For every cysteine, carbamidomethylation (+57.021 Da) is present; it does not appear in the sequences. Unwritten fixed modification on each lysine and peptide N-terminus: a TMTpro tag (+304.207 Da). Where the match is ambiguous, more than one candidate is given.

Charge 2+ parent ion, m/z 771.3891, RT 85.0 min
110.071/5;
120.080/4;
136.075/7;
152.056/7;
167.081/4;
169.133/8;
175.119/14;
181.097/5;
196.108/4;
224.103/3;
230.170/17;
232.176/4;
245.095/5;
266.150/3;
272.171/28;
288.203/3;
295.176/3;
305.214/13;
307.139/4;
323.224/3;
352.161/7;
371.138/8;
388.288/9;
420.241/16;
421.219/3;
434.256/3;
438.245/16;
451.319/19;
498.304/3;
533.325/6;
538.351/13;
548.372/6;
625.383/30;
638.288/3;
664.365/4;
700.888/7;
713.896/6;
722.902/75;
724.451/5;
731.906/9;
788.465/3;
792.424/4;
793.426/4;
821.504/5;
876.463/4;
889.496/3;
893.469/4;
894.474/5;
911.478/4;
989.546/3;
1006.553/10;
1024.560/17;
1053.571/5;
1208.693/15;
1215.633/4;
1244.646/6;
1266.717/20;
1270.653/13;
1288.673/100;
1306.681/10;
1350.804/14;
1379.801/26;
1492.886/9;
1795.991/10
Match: DLMQTLPS[Phospho]PR, 99%
PTMs: phosphorylation on S8
Molecular formula: C57[13C]7H110N15[15N]2O22PS
Precursor mass error: -0.6 ppm
Intensity explained: 20%
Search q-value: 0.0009
Organism: Mus musculus
Fragment assignments: 175.119: y1+, 272.171: y2+, 420.241: b1+, 533.325: b2+, 664.365: b3+, 792.424: b4+, 893.469: b5+, 1006.553: b6+, 438.245: y4-H3PO4+, 911.478: y8-H3PO4+, 1024.560: y9-H3PO4+, 305.214: cleaved tag

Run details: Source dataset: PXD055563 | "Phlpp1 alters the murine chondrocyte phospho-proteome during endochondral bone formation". The sample was obtained from Mus musculus. Conditions of this sample: material: chondrocytes; extract: phosphopeptide enriched (Fe-NTA); fraction: 09. The sample was digested using trypsin. Data were collected on Orbitrap Fusion Lumos.